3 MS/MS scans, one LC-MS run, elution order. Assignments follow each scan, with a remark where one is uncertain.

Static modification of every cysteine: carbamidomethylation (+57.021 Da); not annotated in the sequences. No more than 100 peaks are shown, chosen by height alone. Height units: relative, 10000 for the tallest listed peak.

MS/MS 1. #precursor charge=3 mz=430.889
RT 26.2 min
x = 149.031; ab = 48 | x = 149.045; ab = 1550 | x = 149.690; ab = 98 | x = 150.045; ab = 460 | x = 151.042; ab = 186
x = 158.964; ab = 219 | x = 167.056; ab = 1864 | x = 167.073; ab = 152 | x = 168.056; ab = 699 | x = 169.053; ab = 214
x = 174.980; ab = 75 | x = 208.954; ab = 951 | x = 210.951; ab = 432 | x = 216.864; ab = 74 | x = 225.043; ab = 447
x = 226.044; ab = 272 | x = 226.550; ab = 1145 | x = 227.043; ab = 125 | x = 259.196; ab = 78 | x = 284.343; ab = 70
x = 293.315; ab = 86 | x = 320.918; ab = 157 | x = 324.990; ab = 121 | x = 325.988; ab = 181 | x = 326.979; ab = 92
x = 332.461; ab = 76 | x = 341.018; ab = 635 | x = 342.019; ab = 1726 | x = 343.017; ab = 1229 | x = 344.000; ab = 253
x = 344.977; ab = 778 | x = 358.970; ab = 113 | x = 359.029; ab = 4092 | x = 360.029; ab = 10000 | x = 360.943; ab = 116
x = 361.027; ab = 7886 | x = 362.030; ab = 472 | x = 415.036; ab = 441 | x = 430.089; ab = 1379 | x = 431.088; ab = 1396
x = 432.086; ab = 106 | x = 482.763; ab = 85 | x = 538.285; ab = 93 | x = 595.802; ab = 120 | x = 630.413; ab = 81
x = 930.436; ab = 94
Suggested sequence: no confident match

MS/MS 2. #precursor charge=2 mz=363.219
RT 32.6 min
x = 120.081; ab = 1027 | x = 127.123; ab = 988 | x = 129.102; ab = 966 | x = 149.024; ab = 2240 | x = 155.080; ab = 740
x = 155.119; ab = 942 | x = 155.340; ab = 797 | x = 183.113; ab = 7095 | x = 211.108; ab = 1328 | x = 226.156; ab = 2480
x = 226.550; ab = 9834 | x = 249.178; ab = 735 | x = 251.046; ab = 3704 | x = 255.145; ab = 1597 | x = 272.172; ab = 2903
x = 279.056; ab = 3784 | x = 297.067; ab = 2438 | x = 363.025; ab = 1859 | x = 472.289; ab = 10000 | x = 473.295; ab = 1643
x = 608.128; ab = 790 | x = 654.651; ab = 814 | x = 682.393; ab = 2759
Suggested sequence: not identified

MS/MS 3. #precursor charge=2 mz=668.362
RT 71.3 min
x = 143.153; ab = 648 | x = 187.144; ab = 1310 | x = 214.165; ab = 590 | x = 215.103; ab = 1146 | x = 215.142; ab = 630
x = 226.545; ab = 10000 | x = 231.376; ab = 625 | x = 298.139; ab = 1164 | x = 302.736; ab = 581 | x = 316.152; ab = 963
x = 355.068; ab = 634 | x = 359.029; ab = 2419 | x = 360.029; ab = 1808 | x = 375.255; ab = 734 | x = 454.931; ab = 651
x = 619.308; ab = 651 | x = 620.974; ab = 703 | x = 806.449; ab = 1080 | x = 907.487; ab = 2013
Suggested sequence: VDTLTGEVNFLK
ID confidence: 0.90
Also possible: none close
Fragment assignments:
m/z 215.103: b2
m/z 298.139: b3-H2O
m/z 316.152: b3
m/z 806.449: y7
m/z 907.487: y8

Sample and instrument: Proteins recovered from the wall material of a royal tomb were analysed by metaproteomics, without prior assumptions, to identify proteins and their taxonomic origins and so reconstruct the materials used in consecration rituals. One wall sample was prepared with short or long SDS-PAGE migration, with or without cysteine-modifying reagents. Proteins were subjected to digestion with trypsin. These are HCD spectra acquired on Orbitrap Exploris 480.